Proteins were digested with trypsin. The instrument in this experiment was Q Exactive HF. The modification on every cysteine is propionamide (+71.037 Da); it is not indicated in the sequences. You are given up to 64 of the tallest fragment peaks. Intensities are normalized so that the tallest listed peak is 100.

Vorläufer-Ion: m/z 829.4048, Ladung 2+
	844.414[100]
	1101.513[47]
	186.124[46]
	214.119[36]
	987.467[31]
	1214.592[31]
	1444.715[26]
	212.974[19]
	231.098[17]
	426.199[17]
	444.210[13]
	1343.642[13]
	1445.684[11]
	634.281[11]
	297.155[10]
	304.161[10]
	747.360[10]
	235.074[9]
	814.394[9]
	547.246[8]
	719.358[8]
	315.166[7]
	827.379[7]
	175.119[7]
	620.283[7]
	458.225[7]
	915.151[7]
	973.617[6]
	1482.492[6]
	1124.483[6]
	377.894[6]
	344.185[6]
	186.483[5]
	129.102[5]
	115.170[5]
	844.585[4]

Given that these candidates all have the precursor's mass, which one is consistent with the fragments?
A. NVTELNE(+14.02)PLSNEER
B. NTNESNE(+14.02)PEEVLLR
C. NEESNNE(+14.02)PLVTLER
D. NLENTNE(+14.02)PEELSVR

Best fit: A

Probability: 0.90
Fragment ions:
175.119 → y1
304.161 → y2
547.246 → y4
634.281 → y5
747.360 → y6
844.414 → y7
987.467 → y8
1101.513 → y9
1214.592 → y10
1343.642 → y11
214.119 → b2
315.166 → b3
444.210 → b4
814.394 → b7
827.379 → y7-17
297.155 → b3-18
426.199 → b4-18
186.124 → a2
231.098 → int(TE)
458.225 → int(TELN)